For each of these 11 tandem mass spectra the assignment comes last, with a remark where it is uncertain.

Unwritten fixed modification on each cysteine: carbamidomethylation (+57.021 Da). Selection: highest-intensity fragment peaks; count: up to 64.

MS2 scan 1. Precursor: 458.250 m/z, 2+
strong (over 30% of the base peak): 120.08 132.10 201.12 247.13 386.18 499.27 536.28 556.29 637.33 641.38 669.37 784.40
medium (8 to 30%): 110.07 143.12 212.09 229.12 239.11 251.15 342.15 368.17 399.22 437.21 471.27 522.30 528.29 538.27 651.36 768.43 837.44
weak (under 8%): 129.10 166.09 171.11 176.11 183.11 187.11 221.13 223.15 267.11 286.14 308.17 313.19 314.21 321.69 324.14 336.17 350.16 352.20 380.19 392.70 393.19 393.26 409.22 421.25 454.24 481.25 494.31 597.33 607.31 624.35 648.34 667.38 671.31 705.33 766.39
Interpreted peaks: 110.07 -> Imm-H, 120.08 -> Imm-F, 132.10 -> y1, 143.12 -> int LG-CO, 171.11 -> int LG, 221.13 -> a2, 223.15 -> int HL-CO, 229.12 -> y2-H2O, 239.11 -> int TH, 247.13 -> y2, 251.15 -> int HL, 286.14 -> int GLD, 308.17 -> int HLG, 352.20 -> int THL, 368.17 -> b3-H2O, 386.18 -> b3, 392.70 -> b7²⁺, 399.22 -> y4-H2O, 409.22 -> int THLG, 421.25 -> int HLGL, 471.27 -> a4, 481.25 -> b4-H2O, 499.27 -> b4, 528.29 -> a5, 538.27 -> b5-H2O, 556.29 -> b5, 641.38 -> a6, 651.36 -> b6-H2O, 667.38 -> y6, 669.37 -> b6, 766.39 -> b7-H2O, 768.43 -> y7, 784.40 -> b7
Top candidate: FTHLGLDL
Confidence: confident
Other candidates: none close
Chemical formula: C43H66N10O12 | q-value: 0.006

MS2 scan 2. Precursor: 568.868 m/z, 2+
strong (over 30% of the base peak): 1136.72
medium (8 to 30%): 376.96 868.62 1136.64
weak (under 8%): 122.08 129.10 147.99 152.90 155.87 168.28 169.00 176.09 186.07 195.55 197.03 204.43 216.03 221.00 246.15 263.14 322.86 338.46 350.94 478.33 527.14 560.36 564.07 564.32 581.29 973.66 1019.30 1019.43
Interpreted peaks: none made
Top candidate: none found

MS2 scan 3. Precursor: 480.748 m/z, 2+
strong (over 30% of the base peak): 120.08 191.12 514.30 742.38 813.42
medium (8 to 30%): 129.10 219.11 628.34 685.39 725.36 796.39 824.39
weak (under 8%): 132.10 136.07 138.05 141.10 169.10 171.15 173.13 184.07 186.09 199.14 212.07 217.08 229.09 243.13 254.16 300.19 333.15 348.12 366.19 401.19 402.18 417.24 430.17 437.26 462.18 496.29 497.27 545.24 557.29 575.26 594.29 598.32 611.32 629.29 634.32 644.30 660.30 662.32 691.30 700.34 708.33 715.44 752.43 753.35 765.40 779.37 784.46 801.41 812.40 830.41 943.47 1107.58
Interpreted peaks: 120.08 -> Imm-F, 132.10 -> y1, 186.09 -> int AN, 191.12 -> a2, 219.11 -> b2, 229.09 -> int NN, 243.13 -> y2-H2O, 254.16 -> int PR, 333.15 -> b3, 417.24 -> y3, 430.17 -> b4-NH3, 496.29 -> y4-H2O, 497.27 -> y4-NH3, 514.30 -> y4, 611.32 -> y5-NH3, 628.34 -> y5, 725.36 -> y6-NH3, 742.38 -> y6, 796.39 -> y7-NH3, 813.42 -> y7
Top candidate: FANNPREL
Confidence: confident
Other candidates: none close
Chemical formula: C42H65N13O13 | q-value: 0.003

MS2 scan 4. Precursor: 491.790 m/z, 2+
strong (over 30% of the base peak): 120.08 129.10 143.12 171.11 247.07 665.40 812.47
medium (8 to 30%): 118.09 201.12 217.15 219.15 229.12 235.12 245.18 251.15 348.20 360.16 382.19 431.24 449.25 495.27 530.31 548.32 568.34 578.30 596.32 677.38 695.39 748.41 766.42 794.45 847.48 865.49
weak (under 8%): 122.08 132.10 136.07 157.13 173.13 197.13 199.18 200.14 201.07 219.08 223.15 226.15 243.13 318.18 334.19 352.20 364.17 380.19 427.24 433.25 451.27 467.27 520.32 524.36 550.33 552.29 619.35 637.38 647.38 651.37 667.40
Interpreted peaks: 118.09 -> y1, 120.08 -> Imm-F, 143.12 -> a2, 171.11 -> b2, 173.13 -> int TV-CO, 201.12 -> int TV, 217.15 -> y2, 223.15 -> int HL-CO, 235.12 -> int PH, 251.15 -> int HL, 318.18 -> b3, 334.19 -> int HLT-H2O, 348.20 -> int PHL, 352.20 -> int HLT, 382.19 -> int FPH, 433.25 -> b8²⁺, 449.25 -> int PHLT, 451.27 -> int HLTV, 495.27 -> int FPHL, 548.32 -> int PHLTV, 550.33 -> y5-H2O, 552.29 -> b5, 568.34 -> y5, 647.38 -> y6-H2O, 665.40 -> y6, 748.41 -> b7-H2O, 766.42 -> b7, 794.45 -> y7-H2O, 812.47 -> y7, 847.48 -> b8-H2O, 865.49 -> b8
Top candidate: AVFPHLTVV
Confidence: fairly confident
Other candidates: none close
Chemical formula: C48H75N11O11 | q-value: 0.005

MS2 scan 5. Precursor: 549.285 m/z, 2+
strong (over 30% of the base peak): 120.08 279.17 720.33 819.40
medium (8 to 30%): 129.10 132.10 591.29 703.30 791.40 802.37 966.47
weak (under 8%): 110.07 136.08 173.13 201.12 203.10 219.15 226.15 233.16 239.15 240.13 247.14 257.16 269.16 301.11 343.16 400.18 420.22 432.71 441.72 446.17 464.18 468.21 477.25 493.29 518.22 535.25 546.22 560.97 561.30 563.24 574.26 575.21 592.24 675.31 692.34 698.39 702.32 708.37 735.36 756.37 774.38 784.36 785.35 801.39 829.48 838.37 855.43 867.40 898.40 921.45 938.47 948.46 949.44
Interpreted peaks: 120.08 -> Imm-F, 132.10 -> y1, 136.08 -> Imm-Y, 219.15 -> int VF-CO, 239.15 -> b2-H2O, 240.13 -> b2-NH3, 247.14 -> int VF, 257.16 -> b2, 279.17 -> y2, 301.11 -> int GNE, 343.16 -> int NEV, 400.18 -> int GNEV, 420.22 -> b3, 464.18 -> int YGNE, 477.25 -> b4, 574.26 -> b5-NH3, 591.29 -> b5, 702.32 -> b6-H2O, 703.30 -> b6-NH3, 720.33 -> b6, 791.40 -> a7, 801.39 -> b7-H2O, 802.37 -> b7-NH3, 819.40 -> b7, 938.47 -> a8, 948.46 -> b8-H2O, 949.44 -> b8-NH3, 966.47 -> b8
Top candidate: KQYGNEVFL
Confidence: confident
Other candidates: none close
Chemical formula: C51H76N12O15 | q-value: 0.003

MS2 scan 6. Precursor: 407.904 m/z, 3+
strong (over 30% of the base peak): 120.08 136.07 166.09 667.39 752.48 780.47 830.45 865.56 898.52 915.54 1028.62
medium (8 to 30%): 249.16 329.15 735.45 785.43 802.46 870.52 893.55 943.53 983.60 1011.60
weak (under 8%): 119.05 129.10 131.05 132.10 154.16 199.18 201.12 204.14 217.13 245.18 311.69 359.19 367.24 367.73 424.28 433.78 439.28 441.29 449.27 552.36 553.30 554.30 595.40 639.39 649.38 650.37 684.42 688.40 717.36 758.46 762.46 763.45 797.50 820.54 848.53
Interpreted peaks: 120.08 -> Imm-F, 136.07 -> Imm-Y, 166.09 -> y1, 329.15 -> y2, 367.24 -> b3, 439.28 -> int PRGK, 552.36 -> b5, 554.30 -> int PRGKD, 639.39 -> a6, 649.38 -> b6-H2O, 667.39 -> b6, 752.48 -> a7, 762.46 -> b7-H2O, 780.47 -> b7, 865.56 -> a8, 893.55 -> b8
Top candidate: LPRGKDLIYF
Confidence: confident
Other candidates: none close
Chemical formula: C59H92N14O14 | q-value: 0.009

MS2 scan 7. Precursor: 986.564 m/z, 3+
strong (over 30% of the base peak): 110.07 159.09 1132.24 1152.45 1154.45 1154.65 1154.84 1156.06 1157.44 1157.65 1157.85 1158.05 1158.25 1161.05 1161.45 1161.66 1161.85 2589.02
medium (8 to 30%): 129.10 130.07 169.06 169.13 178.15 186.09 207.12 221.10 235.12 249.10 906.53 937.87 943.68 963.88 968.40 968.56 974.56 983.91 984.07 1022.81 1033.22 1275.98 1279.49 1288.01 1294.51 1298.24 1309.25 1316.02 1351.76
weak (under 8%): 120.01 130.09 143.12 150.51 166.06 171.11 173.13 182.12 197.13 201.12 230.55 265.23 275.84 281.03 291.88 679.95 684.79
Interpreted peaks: none made
Top candidate: no peptide assigned

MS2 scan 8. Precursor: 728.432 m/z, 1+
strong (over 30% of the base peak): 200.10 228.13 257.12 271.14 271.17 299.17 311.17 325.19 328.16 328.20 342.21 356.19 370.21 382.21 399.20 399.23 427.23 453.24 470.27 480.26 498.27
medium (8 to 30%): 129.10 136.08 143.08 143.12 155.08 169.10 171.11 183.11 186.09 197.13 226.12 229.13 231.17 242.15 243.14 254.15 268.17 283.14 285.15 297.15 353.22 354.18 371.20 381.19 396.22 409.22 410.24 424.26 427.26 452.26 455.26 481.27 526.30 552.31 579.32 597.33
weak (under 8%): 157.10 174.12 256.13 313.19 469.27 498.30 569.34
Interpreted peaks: 143.12 -> a2, 171.11 -> b2, 186.09 -> int GAG, 200.10 -> int AGA, 228.13 -> b3, 231.17 -> y2, 242.15 -> int AAV, 257.12 -> int AGAG, 271.14 -> int AGAA, 271.17 -> a4, 299.17 -> b4, 328.20 -> a5, 356.19 -> b5, 399.23 -> a6, 409.22 -> b6-H2O, 427.23 -> b6, 470.27 -> a7, 480.26 -> b7-H2O, 498.27 -> b7, 569.34 -> a8, 579.32 -> b8-H2O, 597.33 -> b8
Top candidate: VAGAGAAVL
Confidence: tentative
Other candidates: AAVGAGAVL (doubtful); GIGAGAAVL (doubtful)
More than one peptide fits the precursor and some of the fragments.

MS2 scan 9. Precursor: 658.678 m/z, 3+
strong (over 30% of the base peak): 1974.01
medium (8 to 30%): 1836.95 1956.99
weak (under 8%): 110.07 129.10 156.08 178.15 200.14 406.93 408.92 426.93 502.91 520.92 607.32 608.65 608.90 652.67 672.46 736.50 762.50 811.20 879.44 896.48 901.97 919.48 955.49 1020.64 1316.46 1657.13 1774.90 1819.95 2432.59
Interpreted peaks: none made
Top candidate: unassigned

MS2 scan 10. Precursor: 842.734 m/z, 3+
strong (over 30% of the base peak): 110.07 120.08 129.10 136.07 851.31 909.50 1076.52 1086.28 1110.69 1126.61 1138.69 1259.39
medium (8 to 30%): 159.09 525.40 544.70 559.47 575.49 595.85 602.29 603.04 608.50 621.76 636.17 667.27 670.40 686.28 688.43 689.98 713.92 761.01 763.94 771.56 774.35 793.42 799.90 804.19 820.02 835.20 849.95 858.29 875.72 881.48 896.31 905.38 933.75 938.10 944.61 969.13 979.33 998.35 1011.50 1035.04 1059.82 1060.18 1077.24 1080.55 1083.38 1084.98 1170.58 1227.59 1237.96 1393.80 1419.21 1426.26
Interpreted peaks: none made
Top candidate: no confident match

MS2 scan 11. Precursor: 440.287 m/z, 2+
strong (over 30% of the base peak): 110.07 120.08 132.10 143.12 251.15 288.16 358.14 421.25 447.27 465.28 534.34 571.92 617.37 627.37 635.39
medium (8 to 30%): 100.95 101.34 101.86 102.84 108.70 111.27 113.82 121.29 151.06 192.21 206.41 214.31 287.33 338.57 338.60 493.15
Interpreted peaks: none made
Top candidate: no peptide assigned

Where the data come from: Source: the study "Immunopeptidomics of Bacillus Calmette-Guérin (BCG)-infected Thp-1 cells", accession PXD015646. Digestion enzyme: none used. The data come from Orbitrap Fusion Lumos.